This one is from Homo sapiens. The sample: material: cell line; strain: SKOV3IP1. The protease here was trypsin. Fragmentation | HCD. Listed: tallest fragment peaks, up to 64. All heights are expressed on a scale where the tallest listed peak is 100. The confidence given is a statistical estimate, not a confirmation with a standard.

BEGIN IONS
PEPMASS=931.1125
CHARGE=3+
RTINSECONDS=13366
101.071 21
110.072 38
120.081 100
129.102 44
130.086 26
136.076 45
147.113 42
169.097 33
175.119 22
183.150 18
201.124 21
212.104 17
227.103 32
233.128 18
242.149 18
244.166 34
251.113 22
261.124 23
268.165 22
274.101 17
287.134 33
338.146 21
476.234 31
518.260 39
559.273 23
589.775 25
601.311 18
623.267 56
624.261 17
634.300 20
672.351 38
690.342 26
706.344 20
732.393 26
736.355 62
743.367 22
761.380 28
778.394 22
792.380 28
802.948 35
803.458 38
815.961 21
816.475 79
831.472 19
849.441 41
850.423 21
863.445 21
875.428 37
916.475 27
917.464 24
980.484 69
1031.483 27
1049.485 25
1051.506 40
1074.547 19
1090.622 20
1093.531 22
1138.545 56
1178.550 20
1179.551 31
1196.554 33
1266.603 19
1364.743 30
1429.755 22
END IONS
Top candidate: PYGTVTAANSSFLTDGASAMLIM[Oxidation]AEEK
Confidence: confident
Alternative assignments: none close
Modified residues: oxidation on M23; Precursor mass error: +2.3 ppm; Share of listed intensity explained: 56%; Protein match: Trifunctional enzyme subunit beta, mitochondrial (HADHB, P55084); Organism: Homo sapiens; Order taken from the database: P1-Y2, G3-V5, T6-A7, L13-D15, G16-A17, A24-E26
Matched peaks:
ion	m/z
y1 +K	147.113
y4 +AEE	476.234
y5 +M[Oxidation]	623.267
y6 +I	736.355
y7 +L	849.441
y8 +M	980.484
y9 +A	1051.506
y10 +S	1138.545
y12 +GA	1266.603
b2 +PY	261.124
b5 +GTV	518.260
b7 +TA	690.342
b8 +A	761.380
b9 +N	875.428
b11 +SS	1049.485
b12 +F	1196.554
y1-H2O	129.102
y1-NH3	130.086
y5-CH4SO	559.273
y6-CH4SO	672.351
y8-CH4SO	916.475
y10-CH4SO	1074.547
b8-H2O	743.367
b11-H2O	1031.483
b12-H2O	1178.550
a2	233.128
int(TV)	201.124
int(TDG)	274.101
int(GASA)	287.134
imm(F)	120.081
imm(Y)	136.076